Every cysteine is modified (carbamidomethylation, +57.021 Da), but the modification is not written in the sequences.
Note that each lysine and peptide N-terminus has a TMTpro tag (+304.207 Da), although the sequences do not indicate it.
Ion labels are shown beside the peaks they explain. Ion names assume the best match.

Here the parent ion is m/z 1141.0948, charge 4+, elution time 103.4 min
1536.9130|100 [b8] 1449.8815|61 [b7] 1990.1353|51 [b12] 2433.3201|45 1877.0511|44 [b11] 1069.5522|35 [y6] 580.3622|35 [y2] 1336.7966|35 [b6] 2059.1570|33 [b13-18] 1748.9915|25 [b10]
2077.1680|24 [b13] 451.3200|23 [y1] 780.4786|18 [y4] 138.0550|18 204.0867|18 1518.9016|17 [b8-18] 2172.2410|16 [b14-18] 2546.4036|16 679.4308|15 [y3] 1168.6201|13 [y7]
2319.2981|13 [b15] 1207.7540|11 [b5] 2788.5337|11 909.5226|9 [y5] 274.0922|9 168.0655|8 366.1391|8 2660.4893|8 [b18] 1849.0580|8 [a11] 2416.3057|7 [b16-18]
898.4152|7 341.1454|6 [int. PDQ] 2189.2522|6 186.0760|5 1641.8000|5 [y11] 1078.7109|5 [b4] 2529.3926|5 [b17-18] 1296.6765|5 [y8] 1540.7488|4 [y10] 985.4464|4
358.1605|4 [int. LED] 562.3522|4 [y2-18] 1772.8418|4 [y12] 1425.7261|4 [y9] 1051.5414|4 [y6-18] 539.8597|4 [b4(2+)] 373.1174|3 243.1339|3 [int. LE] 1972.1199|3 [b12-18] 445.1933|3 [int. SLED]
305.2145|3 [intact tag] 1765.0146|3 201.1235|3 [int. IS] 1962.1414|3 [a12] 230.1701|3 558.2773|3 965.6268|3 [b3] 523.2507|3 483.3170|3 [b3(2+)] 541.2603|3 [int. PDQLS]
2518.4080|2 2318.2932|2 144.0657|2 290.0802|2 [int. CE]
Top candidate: KEVLEEISPDQLSLEDLLEMTDEQVCETVEK - 0.99
Formula: C178[13C]21H329N39[15N]6O70S2
Precursor error: -0.8 ppm
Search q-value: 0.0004
Neutral mass: 4560.350 Da
Order not fixed by the main ion series: K1-V3, P9-D10, L14-E15, D16-L18

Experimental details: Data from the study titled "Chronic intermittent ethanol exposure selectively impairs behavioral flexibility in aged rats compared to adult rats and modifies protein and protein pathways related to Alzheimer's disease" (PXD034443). The sample originates from Rattus norvegicus. Digestion protease: trypsin. Recorded on Q Exactive HF.